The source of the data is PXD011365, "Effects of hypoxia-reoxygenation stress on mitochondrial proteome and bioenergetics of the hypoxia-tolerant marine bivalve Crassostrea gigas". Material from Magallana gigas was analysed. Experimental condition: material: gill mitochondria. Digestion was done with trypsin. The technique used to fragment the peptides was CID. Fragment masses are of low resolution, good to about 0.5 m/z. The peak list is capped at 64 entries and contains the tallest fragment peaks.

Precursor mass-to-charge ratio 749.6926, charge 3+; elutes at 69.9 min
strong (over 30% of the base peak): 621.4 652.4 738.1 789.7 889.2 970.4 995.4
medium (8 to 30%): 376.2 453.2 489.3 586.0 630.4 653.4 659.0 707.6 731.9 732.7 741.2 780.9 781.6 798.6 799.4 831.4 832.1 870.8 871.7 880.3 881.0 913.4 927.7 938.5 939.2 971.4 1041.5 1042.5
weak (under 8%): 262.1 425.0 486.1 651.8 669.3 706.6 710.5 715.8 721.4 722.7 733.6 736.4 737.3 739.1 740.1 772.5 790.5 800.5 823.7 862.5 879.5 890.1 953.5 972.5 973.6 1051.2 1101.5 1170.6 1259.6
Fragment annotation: {"y2": 262.1, "y3": 376.2, "b4-18": 453.2, "y4": 489.3, "b11-18(2+)": 630.4, "y5": 652.4, "y5 M+1": 653.4, "b12-18(2+)": 659.0, "b6-18": 669.3, "y12(2+)": 707.6, "b13-18(2+)": 715.8, "y13(2+)": 780.9, "b14-18(2+)": 789.7, "b14(2+)": 798.6, "y14(2+)": 831.4, "y15(2+)": 889.2, "y7": 913.4, "b16-18(2+)": 927.7, "y16(2+)": 938.5, "y8-17": 953.5, "y8": 970.4, "y8 M+1": 971.4, "b8-17": 973.6, "y17(2+)": 995.4, "y9": 1041.5, "b9-18": 1101.5, "b11-18": 1259.6}
First choice: EELVDTFRESAGNFYINDK (99%)
Chemical formula: C99H147N25O35
Theoretical neutral mass: 2246.0491 Da
Error: +3.0 ppm
Bonds covered: 13 of 18
Observed mass: 2246.056 Da
Order taken from the database: R8-S10, N13-F14, D18-K19